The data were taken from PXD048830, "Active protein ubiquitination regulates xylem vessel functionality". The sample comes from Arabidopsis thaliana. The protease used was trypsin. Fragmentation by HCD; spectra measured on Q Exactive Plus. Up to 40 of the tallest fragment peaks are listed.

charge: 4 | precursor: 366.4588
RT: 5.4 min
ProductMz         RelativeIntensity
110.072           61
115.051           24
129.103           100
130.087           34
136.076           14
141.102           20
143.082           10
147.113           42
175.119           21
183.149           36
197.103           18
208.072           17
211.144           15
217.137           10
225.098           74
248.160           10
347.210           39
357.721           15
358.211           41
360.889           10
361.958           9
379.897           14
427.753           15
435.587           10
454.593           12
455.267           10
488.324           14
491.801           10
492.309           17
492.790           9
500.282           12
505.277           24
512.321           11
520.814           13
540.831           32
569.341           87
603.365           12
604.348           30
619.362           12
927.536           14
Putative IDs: {"TSHPIEK(+114.04)RPGVK": "fairly high, 90%"}
Calculated monoisotopic mass: 1461.8052 Da
Precursor error: +0.6 ppm
Explained intensity: 41%
Backbone bonds with an ion: 5 of 11
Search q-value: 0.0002
Neutral mass: 1461.806 Da
Explained peaks:
- H immonium, 110.072
- y1-H2O, 129.103
- y1-NH3, 130.087
- y1, 147.113
- p-H2O++++, 361.958
- y9+++, 379.897
- y11+++, 454.593
- y7-H2O++, 455.267
- y8++, 520.814
- y9++, 569.341
- y7, 927.536